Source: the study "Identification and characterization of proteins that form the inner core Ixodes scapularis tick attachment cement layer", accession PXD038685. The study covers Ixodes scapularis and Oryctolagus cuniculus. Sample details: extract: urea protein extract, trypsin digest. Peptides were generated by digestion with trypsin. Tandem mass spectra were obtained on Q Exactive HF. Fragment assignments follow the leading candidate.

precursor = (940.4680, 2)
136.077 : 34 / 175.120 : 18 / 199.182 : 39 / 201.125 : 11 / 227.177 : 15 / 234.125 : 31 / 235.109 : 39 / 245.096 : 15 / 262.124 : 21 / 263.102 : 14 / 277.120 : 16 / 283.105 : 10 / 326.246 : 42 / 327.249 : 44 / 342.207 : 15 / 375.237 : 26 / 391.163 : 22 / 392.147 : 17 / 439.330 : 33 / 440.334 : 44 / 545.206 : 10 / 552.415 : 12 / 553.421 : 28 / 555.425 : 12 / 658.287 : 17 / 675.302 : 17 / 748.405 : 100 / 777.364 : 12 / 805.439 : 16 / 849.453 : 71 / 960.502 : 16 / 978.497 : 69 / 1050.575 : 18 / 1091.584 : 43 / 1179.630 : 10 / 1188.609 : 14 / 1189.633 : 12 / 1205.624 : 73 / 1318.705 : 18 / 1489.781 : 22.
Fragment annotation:
- y1, 175.120
- int SL, 201.125
- a2, 234.125
- b2-NH3, 245.096
- b2, 262.124
- int FE, 277.120
- y3, 375.237
- b3, 391.163
- b5-NH3, 545.206
- b6-NH3, 658.287
- y6, 748.405
- y7, 849.453
- y8, 978.497
- y9, 1091.584
- y10-NH3, 1188.609
- y10, 1205.624
- y11, 1318.705
- y13, 1489.781
ID: NFEGNLNLETPFESLR
P(correct): 0.99
Monoisotopic mass: 1878.9112 Da
Precursor error: +5.5 ppm
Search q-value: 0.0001
Observed mass: 1878.921 Da
Order not fixed by the main ion series: N1-F2, G4-N5, P11-E13, S14-L15